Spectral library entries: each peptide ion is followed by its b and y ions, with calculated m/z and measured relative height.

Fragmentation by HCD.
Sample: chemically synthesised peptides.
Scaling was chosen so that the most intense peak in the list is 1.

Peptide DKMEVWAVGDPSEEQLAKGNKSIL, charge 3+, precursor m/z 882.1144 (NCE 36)
132.102 = 0.120 <y1>
244.129 = 1.000 <b2>
245.186 = 0.325 <y2>
332.218 = 0.024 <y3>
375.170 = 0.832 <b3>
380.240 = 0.048 <y7++>
395.184 = 0.060 <b6++>
415.758 = 0.036 <y8++>
430.702 = 0.072 <b7++>
460.313 = 0.217 <y4>
472.300 = 0.060 <y9++>
480.236 = 0.048 <b8++>
504.212 = 0.904 <b4>
574.356 = 0.048 <y5>
600.851 = 0.036 <y11++>
603.281 = 0.988 <b5>
631.377 = 0.385 <y6>
665.372 = 0.036 <y12++>
708.888 = 0.036 <y13++>
757.415 = 0.843 <y14++>
759.472 = 0.518 <y7>
789.360 = 0.374 <b6>
814.928 = 0.060 <y15++>
830.509 = 0.542 <y8>
843.439 = 0.241 <y16++>
860.397 = 0.518 <b7>
892.973 = 0.133 <y17++>
928.492 = 0.133 <y18++>
943.594 = 0.265 <y9>
959.466 = 0.301 <b8>
1016.487 = 0.072 <b9>
1021.531 = 0.108 <y19++>
1071.652 = 0.120 <y10>
1131.514 = 0.301 <b10>
1200.695 = 0.108 <y11>
1329.737 = 0.036 <y12>

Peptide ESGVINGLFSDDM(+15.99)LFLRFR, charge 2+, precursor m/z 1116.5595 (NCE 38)
175.119 = 0.727 <y1>
217.082 = 0.061 <b2>
274.103 = 1.000 <b3>
322.187 = 0.495 <y2>
373.172 = 0.838 <b4>
478.288 = 0.131 <y3>
486.256 = 0.061 <b5>
591.373 = 0.131 <y4>
600.299 = 0.040 <b6>
657.320 = 0.121 <b7>
658.327 = 0.040 <y10++>
738.441 = 0.061 <y5>
770.404 = 0.061 <b8>
851.525 = 0.061 <y6>
998.560 = 0.061 <y7>

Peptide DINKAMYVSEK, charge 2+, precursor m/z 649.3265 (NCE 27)
147.113 = 0.200 <y1>
229.118 = 0.270 <b2>
276.155 = 0.080 <y2>
343.161 = 0.150 <b3>
363.187 = 0.370 <y3>
462.256 = 0.140 <y4>
471.256 = 0.090 <b4>
478.250 = 0.100 <y8++>
535.271 = 0.800 <y9++>
542.293 = 0.190 <b5>
591.813 = 0.330 <y10++>
625.319 = 0.180 <y5>
673.334 = 0.110 <b6>
756.360 = 0.450 <y6>
827.397 = 1.000 <y7>
836.397 = 0.100 <b7>
935.466 = 0.110 <b8>
955.492 = 0.350 <y8>
1022.498 = 0.060 <b9>
1069.535 = 0.350 <y9>
1151.540 = 0.050 <b10>

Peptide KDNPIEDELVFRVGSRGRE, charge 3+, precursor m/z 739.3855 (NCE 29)
244.129 = 0.143 <b2>
358.172 = 0.286 <b3>
638.368 = 0.143 <y11++>
702.889 = 0.571 <y12++>
760.406 = 0.286 <y7>
824.924 = 0.286 <y14++>
929.992 = 1.000 <y16++>
987.014 = 0.429 <y17++>
1044.527 = 1.000 <y18++>

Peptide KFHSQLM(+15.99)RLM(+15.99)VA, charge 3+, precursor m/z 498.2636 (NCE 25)
189.123 = 0.240 <y2>
250.634 = 0.010 <b4++>
276.171 = 0.020 <b2>
314.664 = 0.100 <b5++>
336.159 = 0.030 <y3>
371.206 = 0.150 <b6++>
413.230 = 0.100 <b3>
433.235 = 0.060 <y7++>
444.723 = 0.040 <b7++>
449.243 = 0.020 <y4>
497.265 = 0.020 <y8++>
500.262 = 0.030 <b4>
522.774 = 0.030 <b8++>
540.781 = 0.060 <y9++>
579.316 = 0.080 <b9++>
605.344 = 0.050 <y5>
609.310 = 0.050 <y10++>
628.320 = 0.040 <b5>
652.834 = 1.000 <b10++>
682.844 = 0.090 <y11++>
702.368 = 0.350 <b11++>
752.379 = 0.120 <y6>
865.463 = 0.070 <y7>

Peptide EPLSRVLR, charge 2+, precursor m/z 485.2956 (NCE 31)
175.119 = 0.170 <y1>
288.203 = 0.040 <y2>
315.706 = 0.020 <y5++>
372.248 = 0.030 <y6++>
387.271 = 0.050 <y3>
420.774 = 1.000 <y7++>
630.405 = 0.020 <y5>
682.388 = 0.010 <b6>
743.489 = 0.010 <y6>
795.472 = 0.060 <b7>

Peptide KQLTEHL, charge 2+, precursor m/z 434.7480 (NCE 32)
132.102 = 0.177 <y1>
257.161 = 0.127 <b2>
269.161 = 1.000 <y2>
369.201 = 0.177 <b6++>
370.245 = 0.063 <b3>
398.203 = 0.152 <y3>
499.251 = 0.430 <y4>
600.335 = 0.405 <b5>
612.335 = 0.620 <y5>
737.394 = 0.101 <b6>
740.394 = 0.266 <y6>

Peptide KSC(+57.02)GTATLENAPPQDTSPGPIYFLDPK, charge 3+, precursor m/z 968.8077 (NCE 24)
147.113 = 0.020 <y1>
244.166 = 0.360 <y2>
359.193 = 0.030 <y3>
472.277 = 0.020 <y4>
474.726 = 0.020 <b9++>
531.748 = 0.020 <b10++>
534.234 = 0.010 <b5>
567.266 = 0.090 <b11++>
573.813 = 0.110 <y10++>
605.271 = 0.040 <b6>
615.793 = 0.030 <b12++>
617.329 = 0.020 <y11++>
619.345 = 0.050 <y5>
706.319 = 0.040 <b7>
728.348 = 0.010 <b14++>
782.408 = 0.050 <y6>
785.862 = 0.030 <b15++>
819.403 = 0.070 <b8>
836.386 = 0.040 <b16++>
837.922 = 0.040 <y15++>
879.902 = 0.040 <b17++>
886.449 = 1.000 <y16++>
921.967 = 0.050 <y17++>
948.445 = 0.090 <b9>
992.545 = 0.040 <y8>
1005.465 = 0.020 <b20++>
1043.510 = 0.020 <y19++>
1049.567 = 0.040 <y9>
1062.488 = 0.080 <b10>
1133.526 = 0.590 <b11>
1143.539 = 0.020 <b22++>
1146.619 = 0.380 <y10>
1230.578 = 0.030 <b12>
1233.651 = 0.090 <y11>
1334.699 = 0.050 <y12>
1449.726 = 0.040 <y13>
1674.837 = 0.050 <y15>
1758.796 = 0.020 <b17>
1771.890 = 0.020 <y16>

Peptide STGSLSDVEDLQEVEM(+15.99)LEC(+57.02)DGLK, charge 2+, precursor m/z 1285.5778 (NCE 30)
147.113 = 0.120 <y1>
246.108 = 0.060 <b3>
317.218 = 0.420 <y3>
333.140 = 0.320 <b4>
432.245 = 0.270 <y4>
446.225 = 0.300 <b5>
533.257 = 0.070 <b6>
592.276 = 0.710 <y5>
648.284 = 0.350 <b7>
721.319 = 0.620 <y6>
747.352 = 0.230 <b8>
834.403 = 0.550 <y7>
876.395 = 0.200 <b9>
981.438 = 0.490 <y8>
991.421 = 0.310 <b10>
1104.505 = 0.220 <b11>
1110.481 = 1.000 <y9>
1209.549 = 0.650 <y10>
1338.592 = 0.620 <y11>
1466.650 = 0.400 <y12>
1579.734 = 0.290 <y13>
1694.761 = 0.220 <y14>
1823.804 = 0.230 <y15>

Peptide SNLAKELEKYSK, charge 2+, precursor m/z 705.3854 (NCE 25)
147.113 = 0.280 <y1>
202.082 = 1.000 <b2>
234.145 = 0.800 <y2>
315.166 = 0.980 <b3>
386.203 = 0.550 <b4>
397.208 = 0.580 <y3>
507.285 = 0.050 <b9++>
512.787 = 0.140 <y8++>
514.298 = 0.100 <b5>
525.303 = 0.600 <y4>
548.306 = 0.200 <y9++>
588.817 = 0.110 <b10++>
604.848 = 0.800 <y10++>
632.333 = 0.360 <b11++>
643.341 = 0.340 <b6>
654.346 = 0.240 <y5>
661.869 = 0.140 <y11++>
756.425 = 0.210 <b7>
767.430 = 0.360 <y6>
885.468 = 0.400 <b8>
896.472 = 0.930 <y7>
1013.563 = 0.300 <b9>
1024.567 = 0.880 <y8>
1095.604 = 0.680 <y9>
1176.626 = 0.360 <b10>
1208.688 = 0.120 <y10>
1263.658 = 0.210 <b11>

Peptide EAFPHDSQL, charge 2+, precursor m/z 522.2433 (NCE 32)
132.102 = 1.000 <y1>
201.087 = 0.556 <b2>
445.208 = 0.062 <b4>
582.267 = 0.309 <b5>
599.278 = 0.383 <y5>
696.331 = 0.839 <y6>
784.326 = 0.333 <b7>
843.400 = 0.346 <y7>
912.385 = 0.086 <b8>
914.437 = 0.062 <y8>

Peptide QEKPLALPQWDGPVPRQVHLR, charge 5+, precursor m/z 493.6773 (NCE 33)
175.119 = 0.170 <y1>
258.108 = 0.010 <b2>
288.203 = 0.040 <y2>
334.192 = 0.010 <b6++>
367.893 = 0.040 <y9+++>
386.203 = 0.020 <b3>
386.900 = 0.060 <y10+++>
425.262 = 0.040 <y3>
453.275 = 0.520 <y7++>
502.809 = 0.090 <y8++>
551.336 = 0.210 <y9++>
562.306 = 0.130 <y14+++>
579.846 = 1.000 <y10++>
637.360 = 0.300 <y11++>
652.389 = 0.040 <y5>
667.377 = 0.140 <b6>
730.399 = 0.420 <y12++>
780.461 = 0.070 <b7>
794.429 = 0.170 <y13++>
842.955 = 0.030 <y14++>